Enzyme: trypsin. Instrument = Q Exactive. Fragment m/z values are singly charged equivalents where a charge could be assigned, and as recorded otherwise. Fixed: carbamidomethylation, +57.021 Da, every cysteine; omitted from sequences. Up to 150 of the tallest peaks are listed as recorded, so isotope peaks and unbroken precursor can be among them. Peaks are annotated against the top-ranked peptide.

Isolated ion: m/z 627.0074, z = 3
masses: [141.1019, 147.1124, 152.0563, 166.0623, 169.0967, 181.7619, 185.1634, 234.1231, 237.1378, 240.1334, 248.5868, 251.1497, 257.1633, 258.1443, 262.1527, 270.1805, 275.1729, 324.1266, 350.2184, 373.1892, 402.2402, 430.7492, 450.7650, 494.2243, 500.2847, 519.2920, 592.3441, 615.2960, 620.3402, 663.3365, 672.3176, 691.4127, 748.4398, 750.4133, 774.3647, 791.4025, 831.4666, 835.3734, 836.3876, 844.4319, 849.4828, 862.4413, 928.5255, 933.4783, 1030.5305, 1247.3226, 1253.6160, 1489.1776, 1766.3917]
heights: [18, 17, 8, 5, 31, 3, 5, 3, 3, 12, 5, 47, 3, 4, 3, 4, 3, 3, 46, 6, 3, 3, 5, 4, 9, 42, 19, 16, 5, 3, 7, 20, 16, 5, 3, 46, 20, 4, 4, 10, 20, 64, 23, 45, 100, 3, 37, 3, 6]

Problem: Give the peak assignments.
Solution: 147.11 y1, 275.17 y2, 519.29 y4, 620.34 y5, 791.40 y7, 862.44 y8, 933.48 y9, 1030.53 y10, 251.15 b2, 350.22 b3, 592.34 b5, 691.41 b6, 748.44 b7, 849.48 b8, 258.14 y2-NH3, 844.43 y8-H2O, 831.47 b8-H2O, 928.53 b9-H2O, 500.28 b10-H2O^2+, 141.10 int(PA-CO), 169.10 int(PA), 240.13 int(PAA), 373.19 int(PFQ)

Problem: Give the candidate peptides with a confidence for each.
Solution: LHVIEVGTPAAGNTPFQK 99%

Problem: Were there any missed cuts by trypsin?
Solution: No site was missed.

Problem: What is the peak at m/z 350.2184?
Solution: The peak at m/z 350.2184 belongs to b3, i.e. the first 3 residues (LHV), charge 1+.

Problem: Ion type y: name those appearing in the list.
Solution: y1, y2, y4, y5, y7, y8, y9 and y10.

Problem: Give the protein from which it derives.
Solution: Probable clathrin heavy chain 1 (chc-1, P34574), residues 226 to 243.